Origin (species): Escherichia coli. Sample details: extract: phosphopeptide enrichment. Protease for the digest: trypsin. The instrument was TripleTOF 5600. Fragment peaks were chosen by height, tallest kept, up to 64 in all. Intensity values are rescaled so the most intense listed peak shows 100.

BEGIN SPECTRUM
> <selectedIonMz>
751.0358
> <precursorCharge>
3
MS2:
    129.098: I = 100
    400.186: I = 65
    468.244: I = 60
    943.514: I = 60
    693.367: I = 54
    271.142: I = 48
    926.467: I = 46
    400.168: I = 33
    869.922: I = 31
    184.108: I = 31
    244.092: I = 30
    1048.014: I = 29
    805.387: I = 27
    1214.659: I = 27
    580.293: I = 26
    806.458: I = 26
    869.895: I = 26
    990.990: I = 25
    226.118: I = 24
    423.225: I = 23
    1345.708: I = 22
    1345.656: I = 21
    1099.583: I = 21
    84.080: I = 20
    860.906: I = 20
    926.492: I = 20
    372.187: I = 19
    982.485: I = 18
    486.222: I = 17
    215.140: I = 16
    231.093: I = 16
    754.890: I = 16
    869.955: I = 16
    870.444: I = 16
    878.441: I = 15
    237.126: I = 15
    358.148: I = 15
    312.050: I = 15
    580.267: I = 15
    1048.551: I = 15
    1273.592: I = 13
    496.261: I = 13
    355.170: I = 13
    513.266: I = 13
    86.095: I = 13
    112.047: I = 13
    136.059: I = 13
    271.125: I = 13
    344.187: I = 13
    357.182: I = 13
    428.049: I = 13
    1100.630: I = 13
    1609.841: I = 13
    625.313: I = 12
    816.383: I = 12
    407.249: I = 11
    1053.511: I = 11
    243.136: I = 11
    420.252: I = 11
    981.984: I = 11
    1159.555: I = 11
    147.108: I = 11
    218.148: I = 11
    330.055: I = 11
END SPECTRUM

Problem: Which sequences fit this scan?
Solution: (cam)-VNEIETYMDGVHLIC(cam)TTAK, 0.85; alternatively another sequence or form, 0.15

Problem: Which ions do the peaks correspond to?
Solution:
imm(L/I): 86.095
y2+: 218.148
b2+: 271.142
int(IET): 344.187
int(NEI): 357.182
a3+: 372.187
b3+: 400.186
y4+: 420.252
int(NEIE): 486.222
b4+: 513.266
y5+: 580.267
y6+: 693.367
y14++: 805.387
y7+: 806.458
y15-H2O++: 860.906
y15++: 869.922
y16++: 926.467
y8-NH3+: 926.492
y8+: 943.514
y17-H2O++: 981.984
y17-NH3++: 982.485
y17++: 990.990
y18++: 1048.014
y10+: 1099.583
y12+: 1345.656

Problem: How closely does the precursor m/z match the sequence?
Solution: Calculation gives m/z 751.0293, hence an error of +8.7 ppm.